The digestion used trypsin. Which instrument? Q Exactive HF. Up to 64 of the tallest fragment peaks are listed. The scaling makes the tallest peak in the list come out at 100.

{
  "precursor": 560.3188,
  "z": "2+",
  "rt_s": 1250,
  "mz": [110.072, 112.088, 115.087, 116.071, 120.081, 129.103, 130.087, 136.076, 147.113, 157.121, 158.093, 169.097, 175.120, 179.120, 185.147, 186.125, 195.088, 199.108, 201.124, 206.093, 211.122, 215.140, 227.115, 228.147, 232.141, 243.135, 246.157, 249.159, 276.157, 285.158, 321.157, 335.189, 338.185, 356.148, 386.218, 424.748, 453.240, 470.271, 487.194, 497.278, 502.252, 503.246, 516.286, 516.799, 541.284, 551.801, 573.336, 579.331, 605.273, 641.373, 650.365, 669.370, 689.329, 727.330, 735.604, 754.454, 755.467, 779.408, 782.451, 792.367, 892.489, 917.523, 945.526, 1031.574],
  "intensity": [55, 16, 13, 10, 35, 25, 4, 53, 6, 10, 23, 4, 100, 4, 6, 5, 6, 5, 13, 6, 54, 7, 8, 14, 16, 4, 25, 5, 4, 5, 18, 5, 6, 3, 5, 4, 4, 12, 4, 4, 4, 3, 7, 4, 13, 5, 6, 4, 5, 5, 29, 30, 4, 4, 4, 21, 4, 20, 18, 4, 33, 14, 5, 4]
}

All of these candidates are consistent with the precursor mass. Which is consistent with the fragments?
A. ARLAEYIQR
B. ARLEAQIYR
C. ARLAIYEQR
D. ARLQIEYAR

B fits best. Matches (b and y ions) = 6 for A, 12 for B, 5 for C and 6 for D.

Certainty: 99%
Annotated peaks:
immonium R-NH3: 112.09
immonium Y: 136.08
y1-NH3: 158.09
y1: 175.12
b2-NH3: 211.12
internal LE-CO: 215.14
b2: 228.15
internal LE: 243.14
y2-NH3: 321.16
b6(2+): 335.19
y2: 338.19
b4-NH3: 453.24
b4: 470.27
y8-NH3(2+): 516.29
p-NH3(2+): 551.80
y4: 579.33
a6: 641.37
y5: 650.37
b6: 669.37
y6: 779.41
b7: 782.45
y7: 892.49
a8: 917.52
b8: 945.53
y8-NH3: 1031.57